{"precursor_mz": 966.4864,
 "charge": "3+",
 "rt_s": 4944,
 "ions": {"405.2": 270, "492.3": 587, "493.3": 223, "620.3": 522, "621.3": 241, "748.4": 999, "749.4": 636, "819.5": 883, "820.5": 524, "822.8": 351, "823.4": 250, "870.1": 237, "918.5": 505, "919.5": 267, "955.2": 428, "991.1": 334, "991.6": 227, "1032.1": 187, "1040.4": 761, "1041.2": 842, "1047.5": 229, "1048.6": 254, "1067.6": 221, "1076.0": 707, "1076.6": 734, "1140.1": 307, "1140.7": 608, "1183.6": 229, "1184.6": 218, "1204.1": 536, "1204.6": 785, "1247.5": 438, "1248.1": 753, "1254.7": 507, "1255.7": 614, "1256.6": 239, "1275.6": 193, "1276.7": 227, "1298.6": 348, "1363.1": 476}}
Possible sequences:
1) NVTSIRPSADAAAPSAIDLEVAQQSTER: highly likely, 90%
Modified residues: none | Elemental formula: C120H201N37O46 | Theoretical neutral mass: 2896.4526 Da | Error: -5.3 ppm | Intensity explained: 49% | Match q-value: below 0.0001 | Taxon: Prymnesium parvum | Order not shown by the fragments: N1-A12, P14-I17, D18-L19, T26-R28
Peak labels: 405.2 (y3) | 492.3 (y4) | 493.3 (y4 iso1) | 620.3 (y5) | 621.3 (y5 iso1) | 748.4 (y6) | 819.5 (y7) | 820.5 (y7 iso1) | 822.8 (y15++) | 918.5 (y8) | 919.5 (y8 iso1) | 1040.4 (b21++) | 1047.5 (y9) | 1076.0 (b22++) | 1140.1 (b23++) | 1183.6 (b12) | 1247.5 (b25++) | 1254.7 (b13) | 1275.6 (y11)

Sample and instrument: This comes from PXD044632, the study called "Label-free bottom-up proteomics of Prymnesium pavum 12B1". Source species: Prymnesium parvum. The sample: strain: 12B1; material: lyophilized cell pellet; extract: tryptic peptides (urea/SDS lysate). Protein cleavage by trypsin. The mass spectrometer used was Orbitrap Fusion, with CID as the fragmentation method. Fragment m/z values are accurate only to about 0.5.